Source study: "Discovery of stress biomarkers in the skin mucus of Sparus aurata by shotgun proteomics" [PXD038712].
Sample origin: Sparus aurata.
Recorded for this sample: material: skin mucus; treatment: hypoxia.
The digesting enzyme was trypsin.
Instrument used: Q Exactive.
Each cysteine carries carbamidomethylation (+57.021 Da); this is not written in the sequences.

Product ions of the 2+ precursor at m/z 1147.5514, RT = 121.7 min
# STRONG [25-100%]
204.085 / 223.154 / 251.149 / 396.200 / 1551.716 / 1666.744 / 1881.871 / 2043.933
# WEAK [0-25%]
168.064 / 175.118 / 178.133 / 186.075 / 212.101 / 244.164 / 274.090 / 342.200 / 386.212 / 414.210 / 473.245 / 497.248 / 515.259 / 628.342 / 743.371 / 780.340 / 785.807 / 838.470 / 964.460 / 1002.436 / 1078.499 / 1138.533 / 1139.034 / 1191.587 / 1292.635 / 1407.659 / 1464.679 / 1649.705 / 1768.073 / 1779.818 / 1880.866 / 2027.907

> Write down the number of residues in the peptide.
A total of 20 residues.

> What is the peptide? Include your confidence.
1. HLYTLDSGDTINALCFSPNR (99%)

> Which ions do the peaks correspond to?
251.149 b2; 223.154 a2; 2043.933 y18; 396.200 b3-H2O; 1551.716 y14; 1666.744 y15; 1881.871 y17 isotope; 414.210 b3; 1078.499 y9; 1292.635 y11; 1139.034 prec-NH3 2+; 1880.866 y17; 743.371 b6; 1464.679 y13; 1779.818 y16; 780.340 y6; 964.460 y8; 515.259 b4; 386.212 y3; 1191.587 y10; 1138.533 prec-H2O 2+; 497.248 b4-H2O; 212.101 internal-PN; 473.245 y4; 628.342 b5; 1407.659 y12; 1649.705 y15-NH3; 1002.436 b9; 175.118 y1